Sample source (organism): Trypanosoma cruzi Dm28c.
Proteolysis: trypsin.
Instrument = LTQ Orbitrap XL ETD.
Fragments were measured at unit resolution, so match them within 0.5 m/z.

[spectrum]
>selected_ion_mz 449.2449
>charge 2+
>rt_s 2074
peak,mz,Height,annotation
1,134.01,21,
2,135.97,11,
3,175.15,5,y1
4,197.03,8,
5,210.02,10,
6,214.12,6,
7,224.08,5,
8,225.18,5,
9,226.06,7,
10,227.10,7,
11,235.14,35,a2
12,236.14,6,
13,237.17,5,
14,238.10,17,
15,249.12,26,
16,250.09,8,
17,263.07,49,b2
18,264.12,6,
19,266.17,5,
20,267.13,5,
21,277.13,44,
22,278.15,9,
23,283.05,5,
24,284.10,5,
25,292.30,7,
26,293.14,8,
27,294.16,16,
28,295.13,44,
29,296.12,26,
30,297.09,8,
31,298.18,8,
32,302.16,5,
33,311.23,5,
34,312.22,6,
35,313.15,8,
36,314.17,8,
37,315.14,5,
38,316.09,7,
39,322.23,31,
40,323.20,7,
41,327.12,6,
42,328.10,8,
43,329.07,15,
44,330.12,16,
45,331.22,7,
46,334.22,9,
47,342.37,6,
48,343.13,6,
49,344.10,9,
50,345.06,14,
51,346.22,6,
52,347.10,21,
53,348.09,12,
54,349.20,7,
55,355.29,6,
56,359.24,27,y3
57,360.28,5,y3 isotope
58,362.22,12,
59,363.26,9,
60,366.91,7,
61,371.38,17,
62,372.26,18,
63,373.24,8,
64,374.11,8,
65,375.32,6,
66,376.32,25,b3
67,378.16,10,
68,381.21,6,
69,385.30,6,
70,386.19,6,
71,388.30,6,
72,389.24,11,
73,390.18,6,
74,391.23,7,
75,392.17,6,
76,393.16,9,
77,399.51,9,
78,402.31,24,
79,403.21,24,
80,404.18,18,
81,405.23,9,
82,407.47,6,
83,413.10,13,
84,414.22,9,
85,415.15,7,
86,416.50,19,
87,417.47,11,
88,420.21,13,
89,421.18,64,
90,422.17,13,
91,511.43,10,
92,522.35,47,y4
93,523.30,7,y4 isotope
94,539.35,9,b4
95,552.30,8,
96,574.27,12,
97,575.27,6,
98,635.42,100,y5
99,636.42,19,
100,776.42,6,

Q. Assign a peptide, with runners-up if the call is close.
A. VYLYPSR
Posterior probability: 99%

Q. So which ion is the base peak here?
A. mz=635.42; ion=y5; description=the last 5 residues (LYPSR), charge 1+